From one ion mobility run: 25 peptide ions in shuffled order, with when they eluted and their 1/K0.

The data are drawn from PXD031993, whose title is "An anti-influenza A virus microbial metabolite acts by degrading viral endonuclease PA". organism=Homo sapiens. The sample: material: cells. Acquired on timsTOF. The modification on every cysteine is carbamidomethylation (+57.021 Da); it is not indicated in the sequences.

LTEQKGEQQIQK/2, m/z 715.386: 7.1 min, 1/K0 1.047
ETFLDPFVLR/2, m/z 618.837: 78.4 min, 1/K0 0.937
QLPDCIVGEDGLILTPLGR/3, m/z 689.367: 80.3 min, 1/K0 0.958
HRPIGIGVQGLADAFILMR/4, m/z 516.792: 76.9 min, 1/K0 0.868
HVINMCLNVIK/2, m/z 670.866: 43.6 min, 1/K0 1.002
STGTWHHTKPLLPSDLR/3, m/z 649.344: 26.1 min, 1/K0 0.890
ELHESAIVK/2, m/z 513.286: 12.2 min, 1/K0 0.867
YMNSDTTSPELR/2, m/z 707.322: 21.3 min, 1/K0 0.980
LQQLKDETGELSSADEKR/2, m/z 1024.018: 19.7 min, 1/K0 1.194
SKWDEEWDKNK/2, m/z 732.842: 17.4 min, 1/K0 0.977
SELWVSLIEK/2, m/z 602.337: 70.5 min, 1/K0 0.911
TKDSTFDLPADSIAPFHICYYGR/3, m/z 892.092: 68.1 min, 1/K0 0.984
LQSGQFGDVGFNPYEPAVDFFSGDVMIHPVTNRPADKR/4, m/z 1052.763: 79.3 min, 1/K0 1.157
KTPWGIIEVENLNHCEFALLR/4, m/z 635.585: 74.9 min, 1/K0 0.873
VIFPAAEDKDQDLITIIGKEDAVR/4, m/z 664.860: 66.5 min, 1/K0 0.974
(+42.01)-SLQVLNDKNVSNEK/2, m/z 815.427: 37.6 min, 1/K0 1.100
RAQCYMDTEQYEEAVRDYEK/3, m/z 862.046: 41.0 min, 1/K0 1.046
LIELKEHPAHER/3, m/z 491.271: 9.0 min, 1/K0 0.816
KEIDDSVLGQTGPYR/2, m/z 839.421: 32.2 min, 1/K0 1.063
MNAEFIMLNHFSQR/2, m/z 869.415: 57.9 min, 1/K0 1.162
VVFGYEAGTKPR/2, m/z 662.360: 23.5 min, 1/K0 1.029
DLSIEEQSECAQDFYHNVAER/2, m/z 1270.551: 56.1 min, 1/K0 1.319
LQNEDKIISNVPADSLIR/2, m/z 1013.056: 50.1 min, 1/K0 1.209
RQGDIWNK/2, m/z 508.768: 11.8 min, 1/K0 0.857
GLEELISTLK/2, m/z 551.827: 71.0 min, 1/K0 0.890